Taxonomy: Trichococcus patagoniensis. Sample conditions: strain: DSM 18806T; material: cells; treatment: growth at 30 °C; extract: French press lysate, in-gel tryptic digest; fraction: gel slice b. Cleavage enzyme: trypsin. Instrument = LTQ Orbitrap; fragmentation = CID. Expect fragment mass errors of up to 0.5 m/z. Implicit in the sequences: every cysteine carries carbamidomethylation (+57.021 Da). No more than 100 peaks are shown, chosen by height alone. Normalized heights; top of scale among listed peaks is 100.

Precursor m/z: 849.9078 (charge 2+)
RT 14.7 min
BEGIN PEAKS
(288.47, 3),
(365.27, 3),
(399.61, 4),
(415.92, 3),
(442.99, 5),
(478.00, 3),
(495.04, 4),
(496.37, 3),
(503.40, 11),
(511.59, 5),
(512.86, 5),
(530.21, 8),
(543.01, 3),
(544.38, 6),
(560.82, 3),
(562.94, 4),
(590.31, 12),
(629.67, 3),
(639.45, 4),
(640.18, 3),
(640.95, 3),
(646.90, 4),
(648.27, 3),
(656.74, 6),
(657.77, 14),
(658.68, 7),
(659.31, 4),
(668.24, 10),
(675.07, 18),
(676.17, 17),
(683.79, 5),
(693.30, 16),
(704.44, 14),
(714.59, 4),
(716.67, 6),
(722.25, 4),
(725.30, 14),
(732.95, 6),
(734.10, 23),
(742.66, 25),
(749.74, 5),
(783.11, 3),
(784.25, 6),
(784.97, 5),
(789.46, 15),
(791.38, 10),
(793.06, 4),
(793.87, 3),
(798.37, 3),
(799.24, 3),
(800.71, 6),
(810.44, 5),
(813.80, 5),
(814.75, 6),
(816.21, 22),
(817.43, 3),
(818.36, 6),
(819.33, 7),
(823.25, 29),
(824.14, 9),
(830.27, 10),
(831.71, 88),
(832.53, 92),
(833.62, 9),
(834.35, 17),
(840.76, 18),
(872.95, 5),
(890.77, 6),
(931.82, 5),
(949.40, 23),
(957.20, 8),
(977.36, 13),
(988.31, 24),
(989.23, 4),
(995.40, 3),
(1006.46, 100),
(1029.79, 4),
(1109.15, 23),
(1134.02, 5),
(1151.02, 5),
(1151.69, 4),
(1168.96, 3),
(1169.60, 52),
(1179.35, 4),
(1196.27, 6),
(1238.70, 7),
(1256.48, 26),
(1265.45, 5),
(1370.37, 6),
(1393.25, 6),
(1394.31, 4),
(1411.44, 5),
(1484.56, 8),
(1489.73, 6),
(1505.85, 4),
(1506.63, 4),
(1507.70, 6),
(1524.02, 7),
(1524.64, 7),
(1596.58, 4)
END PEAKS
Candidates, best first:
1) ITNNSYGTGSNSSQLR | 0.99
Formula: C68H111N23O28; Explained intensity: 36%; Bond coverage: 10 of 15; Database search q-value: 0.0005; Source protein: Subtilisin family serine protease (C8U37_10863, A0A2T5IKZ1); Organism: Trichococcus patagoniensis; Residues the ladder does not order: I1-T2, T8-G9, S13-L15
Fragment assignments:
1006.46  y10
1169.60  y11
1256.48  y12
734.10  y14-H2O++
949.40  y9
840.76  p-H2O++
834.35  b8-NH3
693.30  b6
704.44  y6
977.36  b10-H2O
590.31  y5
503.40  y4
830.27  y8-H2O
791.38  y7
530.21  b5
1484.56  y14
1238.70  y12-H2O
1524.64  b15
1507.70  b15-NH3
1265.45  b13-H2O
722.25  a7
995.40  b10